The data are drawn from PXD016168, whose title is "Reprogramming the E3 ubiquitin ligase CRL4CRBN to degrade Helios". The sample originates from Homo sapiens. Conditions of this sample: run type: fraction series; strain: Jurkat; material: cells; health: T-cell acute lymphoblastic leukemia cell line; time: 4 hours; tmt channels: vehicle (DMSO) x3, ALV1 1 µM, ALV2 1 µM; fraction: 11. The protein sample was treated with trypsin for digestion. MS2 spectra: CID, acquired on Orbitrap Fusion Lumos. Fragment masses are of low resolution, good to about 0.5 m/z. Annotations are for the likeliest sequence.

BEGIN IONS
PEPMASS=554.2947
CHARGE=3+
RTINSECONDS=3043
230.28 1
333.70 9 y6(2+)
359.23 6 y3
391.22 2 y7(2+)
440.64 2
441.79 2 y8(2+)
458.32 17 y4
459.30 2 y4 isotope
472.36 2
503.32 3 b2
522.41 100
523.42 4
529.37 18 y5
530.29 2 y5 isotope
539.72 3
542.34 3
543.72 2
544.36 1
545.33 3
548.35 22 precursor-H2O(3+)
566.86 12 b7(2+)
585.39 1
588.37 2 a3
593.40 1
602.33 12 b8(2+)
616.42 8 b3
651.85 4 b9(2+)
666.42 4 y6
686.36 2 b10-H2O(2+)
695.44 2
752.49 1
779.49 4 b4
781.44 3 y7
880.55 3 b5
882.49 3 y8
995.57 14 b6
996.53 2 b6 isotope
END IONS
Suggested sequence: [+229.1629]-LC[+57.0215]IYTDHAVSPR
Confidence: firm
Formula: C70[13C]4H118N19[15N]O21S; Mass error: +1.0 ppm; Intensity explained: 56%; Bonds covered: 8 of 11; Source protein: G1/S-specific cyclin-D3 (CCND3, P30281); Position in protein: 124-135